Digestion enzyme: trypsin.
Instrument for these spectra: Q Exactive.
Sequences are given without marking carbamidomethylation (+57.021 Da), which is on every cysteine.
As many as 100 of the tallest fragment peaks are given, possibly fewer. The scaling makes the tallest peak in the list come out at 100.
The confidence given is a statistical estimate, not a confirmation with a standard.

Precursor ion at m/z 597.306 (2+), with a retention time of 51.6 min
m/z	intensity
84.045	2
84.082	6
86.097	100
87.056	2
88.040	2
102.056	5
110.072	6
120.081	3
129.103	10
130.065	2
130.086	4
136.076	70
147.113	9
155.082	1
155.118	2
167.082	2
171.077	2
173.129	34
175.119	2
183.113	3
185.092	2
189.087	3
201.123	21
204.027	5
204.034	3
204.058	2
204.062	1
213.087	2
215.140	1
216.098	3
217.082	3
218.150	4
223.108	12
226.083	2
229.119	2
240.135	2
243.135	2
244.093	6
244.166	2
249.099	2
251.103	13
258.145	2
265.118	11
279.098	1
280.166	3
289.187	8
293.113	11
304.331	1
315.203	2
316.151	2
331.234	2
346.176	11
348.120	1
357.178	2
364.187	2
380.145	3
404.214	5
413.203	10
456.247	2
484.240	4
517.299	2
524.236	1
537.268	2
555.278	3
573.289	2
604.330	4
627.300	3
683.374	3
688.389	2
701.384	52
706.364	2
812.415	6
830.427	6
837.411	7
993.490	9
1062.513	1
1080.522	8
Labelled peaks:
84.045: immonium E-H2O
84.082: immonium K-NH3
86.097: immonium L/I
88.040: immonium D
102.056: immonium E
129.103: y1-H2O+
130.086: y1-NH3+
136.076: immonium Y
147.113: y1+
167.082: int. PS-H2O
173.129: a2+
183.113: b2-H2O+
185.092: int. PS
201.123: b2+
218.150: y2+
223.108: int. SY-CO
229.119: int. LD
251.103: int. SY
265.118: int. YE-CO
289.187: y3+
293.113: int. YE
316.151: int. SLD
346.176: b3-H2O+
364.187: b3+
380.145: int. SYE
404.214: y4+
413.203: int. PSLD
484.240: int. PSLDA
517.299: y5+
555.278: int. PSLDAA
604.330: y6+
683.374: y7-H2O+
701.384: y7+
812.415: y8-H2O+
830.427: y8+
993.490: y9+
1062.513: y10-H2O+
1080.522: y10+
Rank 1: ISYEPSLDAAK
Estimated confidence: secure, 99%
Next best: none in contention
Mods: none
Chemical formula: C53H84N12O19
Calculated mass: 1192.5976 Da
Share of listed intensity explained: 84%
Bond coverage: 10 of 10
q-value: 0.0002
Precursor neutral mass: 1192.597 Da
Stretches of unproven order: none